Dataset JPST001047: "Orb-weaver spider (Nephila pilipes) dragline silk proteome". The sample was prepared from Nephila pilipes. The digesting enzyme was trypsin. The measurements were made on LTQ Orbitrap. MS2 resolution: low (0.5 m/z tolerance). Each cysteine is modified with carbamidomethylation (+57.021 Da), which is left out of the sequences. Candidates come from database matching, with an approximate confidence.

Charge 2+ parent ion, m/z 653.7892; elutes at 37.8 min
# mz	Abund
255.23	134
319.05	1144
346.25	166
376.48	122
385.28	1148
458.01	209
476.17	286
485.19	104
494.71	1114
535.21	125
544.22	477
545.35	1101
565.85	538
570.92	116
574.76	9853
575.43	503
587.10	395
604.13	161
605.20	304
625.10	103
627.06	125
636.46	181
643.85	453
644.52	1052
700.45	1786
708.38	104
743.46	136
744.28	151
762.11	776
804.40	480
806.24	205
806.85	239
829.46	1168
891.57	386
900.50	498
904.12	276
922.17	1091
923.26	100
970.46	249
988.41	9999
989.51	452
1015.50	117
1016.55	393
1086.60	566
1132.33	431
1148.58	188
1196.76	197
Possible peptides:
  SACPSCVCPLR, 99%
PTMs: only the fixed ones
Chemical formula: C51H87N17O17S3
Error: +0.8 ppm
Share of listed intensity explained: 73%
Bonds covered: 7 of 10
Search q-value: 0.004
Measured neutral mass: 1305.564 Da
Termini: one end was not made by the enzyme
Residues whose order the peaks leave open: S1-A2, C6-V7, P9-L10
Peak assignments:
  385.28 y3
  545.35 y4
  804.40 y6
  891.57 y7
  988.41 y8
  494.71 y8²⁺
  574.76 y9²⁺
  319.05 b3
  762.11 b7
  922.17 b8
  1132.33 b10
  970.46 y8-H2O
  565.85 y9-H2O²⁺
  904.12 b8-H2O
  923.26 b8 13C
  989.51 y8 13C